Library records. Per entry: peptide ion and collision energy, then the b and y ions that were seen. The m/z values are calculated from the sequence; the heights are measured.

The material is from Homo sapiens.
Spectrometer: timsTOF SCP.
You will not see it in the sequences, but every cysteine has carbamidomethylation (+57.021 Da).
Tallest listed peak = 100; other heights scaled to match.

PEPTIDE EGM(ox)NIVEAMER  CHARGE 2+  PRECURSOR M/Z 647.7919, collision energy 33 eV
304.1616 35 y2
334.1067 32 b3
435.2020 45 y3
448.1497 49 b4
506.2391 56 y4
561.2337 60 b5
635.2817 100 y5
660.3021 22 b6
734.3502 73 y6
847.4342 23 y7
961.4771 23 y8
991.4223 20 b9

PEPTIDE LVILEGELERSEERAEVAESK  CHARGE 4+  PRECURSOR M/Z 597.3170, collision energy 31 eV
213.1598 44 b2
234.1448 5 y2
326.2438 60 b3
363.1874 48 y3
445.2405 64 y8(2+)
509.7618 100 y9(2+)
533.2930 36 y5
695.8497 75 y12(2+)
733.3727 50 y7
760.3710 11 y13(2+)
816.9130 86 y14(2+)
889.4738 29 y8
909.9451 47 y16(2+)
974.4664 48 y17(2+)
1031.0084 69 y18(2+)

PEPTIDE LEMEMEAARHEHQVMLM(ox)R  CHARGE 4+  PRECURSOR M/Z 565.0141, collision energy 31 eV
243.1339 74 b2
435.2384 38 y3
465.7361 100 y7(2+)
566.2789 78 y4
665.3473 41 y5
747.8745 50 y12(2+)
793.4059 74 y6
812.3958 62 y13(2+)
877.9160 73 y14(2+)
930.4648 62 y7
942.4373 92 y15(2+)

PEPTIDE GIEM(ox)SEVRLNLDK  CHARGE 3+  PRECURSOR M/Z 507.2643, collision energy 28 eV
262.1397 76 y2
429.2638 92 y7(2+)
489.2667 95 y4
534.2228 62 b5
537.3011 67 y9(2+)
610.8188 73 y10(2+)
629.8267 100 b11(2+)
675.3401 93 y11(2+)
758.4519 37 y6
1073.5950 73 y9

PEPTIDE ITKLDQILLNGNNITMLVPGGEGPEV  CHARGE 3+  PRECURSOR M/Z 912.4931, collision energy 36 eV
344.1816 63 y3
401.2031 47 y4
519.8315 39 b9(2+)
530.2457 34 y5
587.2672 86 y6
699.4036 6 b6
741.3414 100 y8
812.4876 47 b7
840.4098 80 y9
925.5717 38 b8
1038.6558 36 b9

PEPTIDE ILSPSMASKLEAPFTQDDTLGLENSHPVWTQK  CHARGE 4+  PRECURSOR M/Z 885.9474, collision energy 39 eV
227.1754 42 b2
275.1714 36 y2
314.2074 41 b3
376.2191 57 y3
498.2922 44 b5
562.2984 35 y4
629.3327 41 b6
669.8437 65 y11(2+)
698.3544 89 y12(2+)
700.3698 36 b7
754.8964 100 y13(2+)
758.4196 48 y6
862.9338 47 y15(2+)
966.4746 69 b18(2+)
984.4765 40 y17(2+)
1035.0004 61 y18(2+)
1108.5345 29 y19(2+)
1157.0609 49 y20(2+)
1158.5933 27 b22(2+)
1225.5961 59 y10
1228.6606 34 b12

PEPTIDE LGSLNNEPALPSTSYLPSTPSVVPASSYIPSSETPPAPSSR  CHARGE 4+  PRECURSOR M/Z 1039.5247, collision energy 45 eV
356.1928 98 y7(2+)
446.2358 75 y4
606.7964 84 y12(2+)
614.3256 61 y6
663.3384 100 y13(2+)
711.3784 44 y7
728.3574 40 b7
812.4261 58 y8
825.4101 32 b8
915.9471 85 y18(2+)
1009.5313 63 b10
1107.0579 60 y22(2+)
1212.5854 43 y12
1249.6241 77 y25(2+)
1381.6958 25 b14